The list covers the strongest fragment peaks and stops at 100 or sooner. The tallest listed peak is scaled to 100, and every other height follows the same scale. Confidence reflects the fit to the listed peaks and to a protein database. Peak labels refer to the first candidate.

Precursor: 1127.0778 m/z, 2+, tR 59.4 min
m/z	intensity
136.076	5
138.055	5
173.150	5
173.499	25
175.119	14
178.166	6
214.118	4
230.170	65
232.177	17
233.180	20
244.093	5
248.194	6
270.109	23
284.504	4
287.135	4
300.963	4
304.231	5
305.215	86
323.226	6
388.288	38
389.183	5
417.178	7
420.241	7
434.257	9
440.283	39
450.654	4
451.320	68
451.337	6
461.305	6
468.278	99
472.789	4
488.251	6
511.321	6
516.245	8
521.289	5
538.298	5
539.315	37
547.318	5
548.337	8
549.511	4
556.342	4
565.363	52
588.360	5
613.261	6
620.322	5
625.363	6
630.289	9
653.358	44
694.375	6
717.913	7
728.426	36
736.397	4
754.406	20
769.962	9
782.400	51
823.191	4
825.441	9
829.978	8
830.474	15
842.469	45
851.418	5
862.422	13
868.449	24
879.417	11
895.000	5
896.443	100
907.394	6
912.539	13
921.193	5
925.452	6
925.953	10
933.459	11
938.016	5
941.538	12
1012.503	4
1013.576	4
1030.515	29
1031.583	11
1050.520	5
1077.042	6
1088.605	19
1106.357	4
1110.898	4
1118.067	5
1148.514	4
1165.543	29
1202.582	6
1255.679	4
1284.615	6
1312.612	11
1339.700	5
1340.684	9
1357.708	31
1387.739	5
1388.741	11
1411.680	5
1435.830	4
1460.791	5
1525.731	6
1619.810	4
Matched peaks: {"b5": 896.443, "b1": 468.278, "intact tag": 305.215, "y1": 451.320, "y2": 565.363, "b4": 782.400, "y4": 842.469, "b3": 653.358, "a1": 440.283, "b2": 539.315, "y3": 728.426, "y9": 1357.708, "b8": 1165.543, "a5": 868.449, "internal PGD": 270.109, "a4": 754.406, "y6": 1088.605, "y5": 941.538, "b9": 1312.612, "b5-NH3": 879.417, "y4-NH3": 825.441, "internal PGDFVN": 630.289, "y9-NH3": 1340.684, "y2-NH3": 548.337, "internal PGDFV": 516.245, "internal PGDF": 417.178, "a3": 625.363, "b11": 1525.731, "a2": 511.321, "a9": 1284.615, "p-H2O++": 1118.067, "y9-H2O": 1339.700, "internal NE": 244.093, "b10": 1411.680, "b7": 1050.520, "immonium Y": 136.076, "internal VN": 214.118, "b8-NH3": 1148.514}
Peptide call: [+304.2071]-YANENPGDFVNYNK[+304.2071]
Assignment confidence: 99%
Mods: a TMTpro tag on the N-terminus and a TMTpro tag on K14
Formula: C89[13C]14H151N21[15N]4O31
Bonds covered: 12 of 13
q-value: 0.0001
From protein: Phosphoinositide phospholipase C (Plcl2, F1M324)
Species: Rattus norvegicus
Measured neutral mass: 2252.141 Da

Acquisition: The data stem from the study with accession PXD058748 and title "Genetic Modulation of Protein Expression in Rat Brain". Organism of origin: Rattus norvegicus. Recorded for this sample: material: whole brain. The digestion used trypsin. Acquired on Orbitrap Fusion with HCD.